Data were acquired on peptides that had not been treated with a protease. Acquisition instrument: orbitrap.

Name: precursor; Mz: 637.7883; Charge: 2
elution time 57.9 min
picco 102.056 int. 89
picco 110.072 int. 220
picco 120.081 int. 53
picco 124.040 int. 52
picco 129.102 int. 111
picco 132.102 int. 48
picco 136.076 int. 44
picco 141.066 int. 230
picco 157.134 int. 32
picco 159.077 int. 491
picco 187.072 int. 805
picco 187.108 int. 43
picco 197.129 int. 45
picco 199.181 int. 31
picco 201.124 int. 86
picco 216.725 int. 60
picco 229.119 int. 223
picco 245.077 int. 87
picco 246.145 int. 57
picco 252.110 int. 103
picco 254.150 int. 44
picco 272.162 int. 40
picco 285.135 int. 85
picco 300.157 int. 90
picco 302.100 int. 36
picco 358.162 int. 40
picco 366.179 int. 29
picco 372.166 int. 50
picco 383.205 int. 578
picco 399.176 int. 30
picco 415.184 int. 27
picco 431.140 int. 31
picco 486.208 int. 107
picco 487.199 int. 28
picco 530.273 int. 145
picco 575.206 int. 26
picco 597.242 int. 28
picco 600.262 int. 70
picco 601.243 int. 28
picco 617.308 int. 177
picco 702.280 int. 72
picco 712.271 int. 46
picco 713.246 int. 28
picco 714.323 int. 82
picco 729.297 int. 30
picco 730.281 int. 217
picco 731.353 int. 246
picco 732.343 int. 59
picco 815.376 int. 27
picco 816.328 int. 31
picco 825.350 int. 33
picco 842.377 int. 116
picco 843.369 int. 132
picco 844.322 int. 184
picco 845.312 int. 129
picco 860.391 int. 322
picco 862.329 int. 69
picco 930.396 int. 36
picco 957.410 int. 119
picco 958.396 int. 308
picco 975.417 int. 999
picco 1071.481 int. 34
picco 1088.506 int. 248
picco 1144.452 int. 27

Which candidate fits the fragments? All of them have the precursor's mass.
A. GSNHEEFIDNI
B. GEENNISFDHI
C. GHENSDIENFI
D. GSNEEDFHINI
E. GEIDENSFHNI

E fits best.

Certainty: high
Labelled peaks: Imm-E = 102.056, Imm-H = 110.072, Imm-F = 120.081, y1 = 132.102, a2 = 159.077, b2 = 187.072, y2-17 = 229.119, DE internal = 245.077, y2 = 246.145, HN internal = 252.110, a3 = 272.162, FH internal = 285.135, b3 = 300.157, EID internal = 358.162, y6^2+ = 366.179, SFH internal = 372.166, y3 = 383.205, FHN internal = 399.176, b4 = 415.184, NSFH internal = 486.208, y4 = 530.273, y5 = 617.308, y6-17 = 714.323, y6 = 731.353, y7-18 = 842.377, y7-17 = 843.369, y7 = 860.391, y8-18 = 957.410, y8-17 = 958.396, y8 = 975.417, y9-17 = 1071.481, y9 = 1088.506